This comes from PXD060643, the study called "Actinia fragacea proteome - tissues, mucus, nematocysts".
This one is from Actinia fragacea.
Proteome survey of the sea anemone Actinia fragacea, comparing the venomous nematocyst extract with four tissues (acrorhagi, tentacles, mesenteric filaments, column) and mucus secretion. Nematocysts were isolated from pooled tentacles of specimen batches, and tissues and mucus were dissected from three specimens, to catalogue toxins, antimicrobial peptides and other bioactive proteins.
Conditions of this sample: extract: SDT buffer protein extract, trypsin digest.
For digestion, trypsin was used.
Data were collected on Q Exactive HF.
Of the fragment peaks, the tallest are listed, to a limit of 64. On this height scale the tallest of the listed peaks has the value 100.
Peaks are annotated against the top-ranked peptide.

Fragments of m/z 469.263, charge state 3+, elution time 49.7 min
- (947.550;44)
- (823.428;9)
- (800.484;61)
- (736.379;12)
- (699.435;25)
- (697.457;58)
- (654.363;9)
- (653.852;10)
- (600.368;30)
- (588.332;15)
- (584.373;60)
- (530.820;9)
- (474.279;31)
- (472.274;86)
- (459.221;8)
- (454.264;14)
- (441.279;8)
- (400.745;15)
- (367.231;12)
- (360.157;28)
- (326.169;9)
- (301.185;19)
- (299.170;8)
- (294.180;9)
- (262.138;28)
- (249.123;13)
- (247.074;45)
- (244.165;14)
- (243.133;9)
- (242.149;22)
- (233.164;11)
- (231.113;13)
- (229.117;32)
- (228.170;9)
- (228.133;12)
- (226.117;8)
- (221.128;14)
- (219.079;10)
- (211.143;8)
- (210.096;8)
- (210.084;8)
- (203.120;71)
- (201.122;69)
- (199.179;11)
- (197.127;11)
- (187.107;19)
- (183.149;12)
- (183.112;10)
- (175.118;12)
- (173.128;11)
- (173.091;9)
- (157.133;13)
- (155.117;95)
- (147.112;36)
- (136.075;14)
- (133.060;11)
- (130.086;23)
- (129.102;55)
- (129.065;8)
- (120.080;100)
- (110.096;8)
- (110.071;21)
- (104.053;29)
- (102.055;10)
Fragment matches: 147.112 -> y1 +K | 262.138 -> y2 +D | 472.274 -> y4 +PI | 600.368 -> y5 +K | 699.435 -> y6 +V | 800.484 -> y7 +T | 400.745 -> y7^2+ | 947.550 -> y8 +F | 474.279 -> y8^2+ | 530.820 -> y9^2+ +L | 588.332 -> y10^2+ +D | 653.852 -> y11^2+ +M | 231.113 -> b2 +VM | 459.221 -> b4 +DL | 129.102 -> y1-18 | 130.086 -> y1-17 | 454.264 -> y4-18 | 203.120 -> a2 | 173.128 -> int TV-28 | 183.112 -> int TV-18 | 183.149 -> int PI-28 | 201.122 -> int TV | 211.143 -> int PI | 219.079 -> int MD-28 | 221.128 -> int FT-28 | 228.170 -> int VK | 229.117 -> int DL | 247.074 -> int MD | 249.123 -> int FT | 326.169 -> int PID | 360.157 -> int MDL | 104.053 -> imm(M) | 120.080 -> imm(F)
Assignment: VMDLFTVKPIDK
Certainty: 99%
Mods: none
Elemental formula: C65H108N14O18S
Theoretical neutral mass: 1404.7687 Da
Share of listed intensity explained: 64%
Bonds covered: 10 of 11
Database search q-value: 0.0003
Observed mass: 1404.767 Da